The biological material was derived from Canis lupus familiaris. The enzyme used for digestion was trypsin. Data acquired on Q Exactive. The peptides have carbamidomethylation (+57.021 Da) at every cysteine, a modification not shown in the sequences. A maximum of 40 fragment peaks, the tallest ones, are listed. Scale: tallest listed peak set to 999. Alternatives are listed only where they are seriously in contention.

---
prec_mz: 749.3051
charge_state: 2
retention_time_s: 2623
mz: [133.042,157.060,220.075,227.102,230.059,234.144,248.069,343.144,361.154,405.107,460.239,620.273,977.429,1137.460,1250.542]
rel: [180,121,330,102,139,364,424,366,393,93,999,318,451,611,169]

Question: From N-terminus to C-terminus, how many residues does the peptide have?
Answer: It has 12 residues.

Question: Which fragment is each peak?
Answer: 460.239 (y4); 1137.460 (y9); 977.429 (y8); 248.069 (b2); 361.154 (b3); 343.144 (b3-H2O); 234.144 (y2); 220.075 (a2); 620.273 (y5); 133.042 (a1); 1250.542 (y10); 230.059 (b2-H2O); 227.102 (internal PE); 405.107 (internal CDE)

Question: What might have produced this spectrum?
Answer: CSLCDELCPESK - near certain

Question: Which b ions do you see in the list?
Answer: b2 and b3.